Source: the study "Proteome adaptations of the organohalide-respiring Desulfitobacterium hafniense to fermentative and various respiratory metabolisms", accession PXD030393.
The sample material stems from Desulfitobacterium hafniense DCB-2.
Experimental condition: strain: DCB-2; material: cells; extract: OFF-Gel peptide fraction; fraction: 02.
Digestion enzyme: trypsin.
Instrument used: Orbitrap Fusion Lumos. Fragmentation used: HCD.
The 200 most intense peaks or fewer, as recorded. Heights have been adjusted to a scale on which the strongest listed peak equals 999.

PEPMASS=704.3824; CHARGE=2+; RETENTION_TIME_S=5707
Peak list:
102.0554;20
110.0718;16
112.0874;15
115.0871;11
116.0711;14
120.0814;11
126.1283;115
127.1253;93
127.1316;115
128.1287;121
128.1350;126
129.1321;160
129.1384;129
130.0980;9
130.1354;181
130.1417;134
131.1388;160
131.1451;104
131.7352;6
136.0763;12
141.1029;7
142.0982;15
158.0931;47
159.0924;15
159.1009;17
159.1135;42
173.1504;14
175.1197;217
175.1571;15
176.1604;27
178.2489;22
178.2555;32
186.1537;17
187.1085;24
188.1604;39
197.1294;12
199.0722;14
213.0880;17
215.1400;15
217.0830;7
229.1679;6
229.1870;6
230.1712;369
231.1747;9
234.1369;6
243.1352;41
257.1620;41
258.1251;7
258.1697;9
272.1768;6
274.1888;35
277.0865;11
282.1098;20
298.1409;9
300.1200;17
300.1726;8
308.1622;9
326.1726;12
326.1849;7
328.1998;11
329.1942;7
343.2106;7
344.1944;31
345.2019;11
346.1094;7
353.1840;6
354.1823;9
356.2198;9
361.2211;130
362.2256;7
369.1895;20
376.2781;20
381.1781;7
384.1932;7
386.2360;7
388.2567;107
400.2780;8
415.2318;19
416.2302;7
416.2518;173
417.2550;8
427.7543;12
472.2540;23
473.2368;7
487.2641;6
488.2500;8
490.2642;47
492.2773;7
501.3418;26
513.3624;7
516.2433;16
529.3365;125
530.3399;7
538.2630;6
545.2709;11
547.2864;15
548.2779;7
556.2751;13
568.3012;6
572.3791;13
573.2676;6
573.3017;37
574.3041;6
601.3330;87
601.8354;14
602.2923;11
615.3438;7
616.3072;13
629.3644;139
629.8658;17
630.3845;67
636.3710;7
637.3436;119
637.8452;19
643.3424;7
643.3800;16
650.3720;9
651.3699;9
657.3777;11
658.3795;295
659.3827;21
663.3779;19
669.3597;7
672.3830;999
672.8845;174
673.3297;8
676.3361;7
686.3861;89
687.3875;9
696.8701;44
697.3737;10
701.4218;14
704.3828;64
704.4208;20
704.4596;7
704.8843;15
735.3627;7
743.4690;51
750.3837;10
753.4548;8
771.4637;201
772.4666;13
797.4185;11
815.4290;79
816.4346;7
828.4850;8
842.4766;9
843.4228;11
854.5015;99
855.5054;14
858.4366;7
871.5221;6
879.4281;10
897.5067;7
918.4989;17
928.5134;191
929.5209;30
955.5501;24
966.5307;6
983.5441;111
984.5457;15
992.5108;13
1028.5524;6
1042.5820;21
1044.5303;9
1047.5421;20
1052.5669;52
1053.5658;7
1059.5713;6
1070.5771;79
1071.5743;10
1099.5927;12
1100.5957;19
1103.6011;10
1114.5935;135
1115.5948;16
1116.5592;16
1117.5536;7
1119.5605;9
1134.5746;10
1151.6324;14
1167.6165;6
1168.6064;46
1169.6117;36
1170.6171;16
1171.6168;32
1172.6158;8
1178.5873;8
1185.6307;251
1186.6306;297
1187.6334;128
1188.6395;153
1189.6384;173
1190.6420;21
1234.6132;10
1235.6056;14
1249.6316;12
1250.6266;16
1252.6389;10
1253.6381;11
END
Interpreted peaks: 175.1197 (y1 +R); 274.1888 (y2 +V); 361.2211 (y3 +S); 490.2642 (y4 +E); 750.3837 (y6 +LM[Oxidation]); 879.4281 (y7 +E); 992.5108 (y8 +L); 416.2518 (b1 +[TMT6plex]-W); 529.3365 (b2 +L); 658.3795 (b3 +E); 771.4637 (b4 +L); 918.4989 (b5 +M[Oxidation]); 1047.5421 (b6 +E); 1134.5746 (b7 +S); 158.0931 (y1-NH3); 257.1620 (y2-NH3); 343.2106 (y3-H2O); 344.1944 (y3-NH3); 472.2540 (y4-H2O); 473.2368 (y4-NH3); 573.3017 (y5-CH4SO); 686.3861 (y6-CH4SO); 815.4290 (y7-CH4SO); 928.5134 (y8-CH4SO); 488.2500 (y8-NH3²⁺); 753.4548 (b4-H2O); 854.5015 (b5-CH4SO); 983.5441 (b6-CH4SO); 1070.5771 (b7-CH4SO); 1116.5592 (b7-H2O); 388.2567 (a1); 501.3418 (a2); 630.3845 (a3); 743.4690 (a4); 672.3830 (p-CH4SO²⁺); 704.3828 (p²⁺); 356.2198 (LEL internal); 102.0554 (E immonium); 112.0874 (R-NH3 immonium); 159.0924 (W immonium); 230.1712 (whole tag); 126.1283 (tag reporter); 127.1253 (tag reporter); 127.1316 (tag reporter); 128.1287 (tag reporter); 128.1350 (tag reporter); 129.1321 (tag reporter); 129.1384 (tag reporter); 130.1354 (tag reporter); 130.1417 (tag reporter); 131.1388 (tag reporter); 131.1451 (tag reporter); 231.1747 (whole tag iso1); 362.2256 (y3 iso1); 417.2550 (b1 iso1); 530.3399 (b2 iso1); 574.3041 (y5-CH4SO iso1); 659.3827 (b3 iso1); 672.8845 (p-CH4SO²⁺ iso1); 687.3875 (y6-CH4SO iso1); 704.8843 (p²⁺ iso1); 772.4666 (b4 iso1); 816.4346 (y7-CH4SO iso1); 855.5054 (b5-CH4SO iso1); 929.5209 (y8-CH4SO iso1); 984.5457 (b6-CH4SO iso1); 1071.5743 (b7-CH4SO iso1); 1117.5536 (b7-H2O iso1)
Possible sequences:
  [TMT6plex]-WLELM[Oxidation]ESVR (confidence 99%)
Theoretical neutral mass: 1406.7431 Da
Backbone bonds with an ion: 8 of 8
Precursor neutral mass: 1406.750 Da
Order taken from the database: none